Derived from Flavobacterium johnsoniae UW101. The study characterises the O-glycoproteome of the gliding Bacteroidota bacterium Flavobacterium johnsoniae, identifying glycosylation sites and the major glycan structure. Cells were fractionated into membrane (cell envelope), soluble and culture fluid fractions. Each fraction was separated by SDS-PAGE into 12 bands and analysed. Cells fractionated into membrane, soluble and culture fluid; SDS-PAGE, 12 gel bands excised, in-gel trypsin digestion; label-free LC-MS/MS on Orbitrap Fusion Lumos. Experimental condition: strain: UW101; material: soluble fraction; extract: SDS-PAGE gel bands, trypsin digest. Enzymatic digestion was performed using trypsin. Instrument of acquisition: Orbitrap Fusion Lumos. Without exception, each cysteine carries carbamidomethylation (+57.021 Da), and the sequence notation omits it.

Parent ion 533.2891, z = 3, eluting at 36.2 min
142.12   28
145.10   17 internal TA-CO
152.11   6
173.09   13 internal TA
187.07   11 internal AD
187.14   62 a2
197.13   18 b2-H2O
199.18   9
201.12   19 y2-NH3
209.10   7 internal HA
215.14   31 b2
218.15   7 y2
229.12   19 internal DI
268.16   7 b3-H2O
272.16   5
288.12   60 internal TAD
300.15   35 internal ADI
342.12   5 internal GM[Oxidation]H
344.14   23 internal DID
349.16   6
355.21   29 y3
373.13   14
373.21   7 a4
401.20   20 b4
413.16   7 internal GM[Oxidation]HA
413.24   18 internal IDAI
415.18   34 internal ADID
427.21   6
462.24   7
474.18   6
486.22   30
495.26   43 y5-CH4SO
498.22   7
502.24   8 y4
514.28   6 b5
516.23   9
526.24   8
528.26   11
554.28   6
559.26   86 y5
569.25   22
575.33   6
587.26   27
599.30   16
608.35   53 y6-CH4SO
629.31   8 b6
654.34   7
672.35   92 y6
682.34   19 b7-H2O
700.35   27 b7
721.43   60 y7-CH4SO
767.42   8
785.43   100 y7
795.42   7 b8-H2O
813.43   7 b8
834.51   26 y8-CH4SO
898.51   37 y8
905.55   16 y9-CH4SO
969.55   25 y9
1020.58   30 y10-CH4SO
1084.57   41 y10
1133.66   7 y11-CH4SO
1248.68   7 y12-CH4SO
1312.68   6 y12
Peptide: ITADIDAIILGM[Oxidation]HAK
How sure: 99%
Elemental formula: C70H120N18O22S; Precursor error: -5.7 ppm; Cleavages seen: 12 of 14; Protein's organism: Flavobacterium johnsoniae; Residues whose order the peaks leave open: I1-T2, A14-K15